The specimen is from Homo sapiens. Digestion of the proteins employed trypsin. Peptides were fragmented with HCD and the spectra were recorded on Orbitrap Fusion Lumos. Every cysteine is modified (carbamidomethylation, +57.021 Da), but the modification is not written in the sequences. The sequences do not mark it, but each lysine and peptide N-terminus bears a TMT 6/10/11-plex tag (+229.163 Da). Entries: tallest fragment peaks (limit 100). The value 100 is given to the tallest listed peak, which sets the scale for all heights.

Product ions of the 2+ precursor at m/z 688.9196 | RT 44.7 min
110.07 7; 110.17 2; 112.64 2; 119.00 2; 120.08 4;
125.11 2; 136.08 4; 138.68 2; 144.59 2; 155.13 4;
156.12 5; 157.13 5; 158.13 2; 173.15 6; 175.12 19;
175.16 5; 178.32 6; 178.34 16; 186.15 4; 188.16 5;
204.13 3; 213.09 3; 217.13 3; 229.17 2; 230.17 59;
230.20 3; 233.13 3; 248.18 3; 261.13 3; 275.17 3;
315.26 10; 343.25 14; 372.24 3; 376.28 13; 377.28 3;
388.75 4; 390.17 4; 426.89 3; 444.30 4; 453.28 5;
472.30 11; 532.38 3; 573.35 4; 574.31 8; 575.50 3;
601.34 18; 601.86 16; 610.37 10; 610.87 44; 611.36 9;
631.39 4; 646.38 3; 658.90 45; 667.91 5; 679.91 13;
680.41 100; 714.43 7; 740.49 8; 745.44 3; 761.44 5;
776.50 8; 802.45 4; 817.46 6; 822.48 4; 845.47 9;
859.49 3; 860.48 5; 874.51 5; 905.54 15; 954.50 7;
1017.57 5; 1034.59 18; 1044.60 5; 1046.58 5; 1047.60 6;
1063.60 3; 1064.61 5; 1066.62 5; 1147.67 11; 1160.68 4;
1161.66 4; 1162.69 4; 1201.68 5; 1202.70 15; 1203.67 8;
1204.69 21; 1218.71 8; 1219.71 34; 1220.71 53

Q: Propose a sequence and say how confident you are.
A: LEEIMKR
Match probability: 0.90
Alternatives: IEEIMKR (0.05)
These differ only by I and L, which have the same mass.

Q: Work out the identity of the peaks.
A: p-NH3 2+ (680.41); intact tag (230.17); y1 (175.12); b3 (601.34); y6 (1034.59); b6 2+ (601.86); y5 (905.54); b1 (343.25); p-H2O 2+ (679.91); b2 (472.30); a1 (315.26); b5 (845.47); y4 (776.50); b4 (714.43); a5 (817.46); y5 2+ (453.28); y6-NH3 (1017.57); a3 (573.35); y4 2+ (388.75); a2 (444.30); y3-NH3 (646.38); y2 (532.38)

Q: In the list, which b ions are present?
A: b1, b2, b3, b4, b5 and b6.